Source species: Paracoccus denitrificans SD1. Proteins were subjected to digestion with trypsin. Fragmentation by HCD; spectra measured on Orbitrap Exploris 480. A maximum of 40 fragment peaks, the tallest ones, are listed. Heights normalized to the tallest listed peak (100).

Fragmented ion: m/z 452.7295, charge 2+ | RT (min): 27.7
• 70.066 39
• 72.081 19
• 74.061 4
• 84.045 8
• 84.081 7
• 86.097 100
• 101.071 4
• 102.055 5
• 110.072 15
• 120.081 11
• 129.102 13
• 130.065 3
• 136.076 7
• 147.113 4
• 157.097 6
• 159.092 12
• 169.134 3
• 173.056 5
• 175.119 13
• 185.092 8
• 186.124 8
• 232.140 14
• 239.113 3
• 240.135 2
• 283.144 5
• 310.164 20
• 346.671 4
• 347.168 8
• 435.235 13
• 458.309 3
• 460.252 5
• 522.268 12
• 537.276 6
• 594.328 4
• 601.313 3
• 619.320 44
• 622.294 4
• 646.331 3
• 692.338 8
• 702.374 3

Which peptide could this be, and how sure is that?
  GDLPSPYR, 99%

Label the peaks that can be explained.
m/z 70.07: imm(P)
m/z 86.10: imm(L/I)
m/z 136.08: imm(Y)
m/z 157.10: int. PS-CO
m/z 173.06: b2
m/z 175.12: y1
m/z 185.09: int. PS
m/z 310.16: y5++
m/z 435.24: y3
m/z 522.27: y4
m/z 601.31: y5-H2O
m/z 619.32: y5

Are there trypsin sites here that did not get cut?
None.

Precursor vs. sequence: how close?
By calculation the m/z is 452.7298, which means an error of -0.6 ppm.

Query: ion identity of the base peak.
m/z 86.097 is assigned as imm(L/I), that is, the immonium ion of leucine or isoleucine.

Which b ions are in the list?
b2.